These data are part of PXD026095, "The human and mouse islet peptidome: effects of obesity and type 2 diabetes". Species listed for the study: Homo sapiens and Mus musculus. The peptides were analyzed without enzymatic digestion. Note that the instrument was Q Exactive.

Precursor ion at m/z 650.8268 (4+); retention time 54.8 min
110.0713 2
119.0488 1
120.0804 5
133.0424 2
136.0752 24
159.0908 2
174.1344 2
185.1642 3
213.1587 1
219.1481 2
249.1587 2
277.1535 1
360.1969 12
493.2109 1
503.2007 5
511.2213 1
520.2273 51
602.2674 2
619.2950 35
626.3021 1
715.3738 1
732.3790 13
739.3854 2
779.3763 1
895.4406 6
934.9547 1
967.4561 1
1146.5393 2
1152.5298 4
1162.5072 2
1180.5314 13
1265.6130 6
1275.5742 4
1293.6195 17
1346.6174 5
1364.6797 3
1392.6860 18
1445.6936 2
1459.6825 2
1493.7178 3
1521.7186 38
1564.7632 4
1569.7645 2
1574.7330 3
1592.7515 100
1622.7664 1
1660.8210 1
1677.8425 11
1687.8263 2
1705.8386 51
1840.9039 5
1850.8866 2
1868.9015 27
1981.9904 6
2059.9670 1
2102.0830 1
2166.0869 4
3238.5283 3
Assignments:
174.1344 → y1 +R-(-0.98)
360.1969 → y3 +GE
520.2273 → y4 +C(+57.02)
619.2950 → y5 +V
732.3790 → y6 +L
895.4406 → y7 +Y
626.3021 → b5
739.3854 → b6 +L
1180.5314 → b10
1293.6195 → b11 +L
1392.6860 → b12 +V
1521.7186 → b13 +E
1592.7515 → b14 +A
1705.8386 → b15 +L
1868.9015 → b16 +Y
934.9547 → b16^2
1981.9904 → b17 +L
503.2007 → y4-NH3
602.2674 → y5-NH3
1162.5072 → b10-H2O
1574.7330 → b14-H2O
1687.8263 → b15-H2O
1850.8866 → b16-H2O
219.1481 → a2
1152.5298 → a10
1265.6130 → a11
1364.6797 → a12
1493.7178 → a13
1564.7632 → a14
1677.8425 → a15
1840.9039 → a16
185.1642 → internal LV-CO
213.1587 → internal LV
249.1587 → internal LY-CO
277.1535 → internal LY
110.0713 → immonium H
120.0804 → immonium F
133.0424 → immonium C(cam)
136.0752 → immonium Y
Ranked matches:
  FVNQHLC(+57.02)GSHLVEALYLVC(+57.02)GER-(-0.98) (confident, 99%)
PTMs: carbamidomethylation on C7, carbamidomethylation on C19 and amidation on the C-terminus | Calculated mass: 2599.2788 Da | Precursor mass error: -0.3 ppm | Intensity explained: 93% | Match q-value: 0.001 | Order not shown by the fragments: F1-H5, C7-H10, G20-E21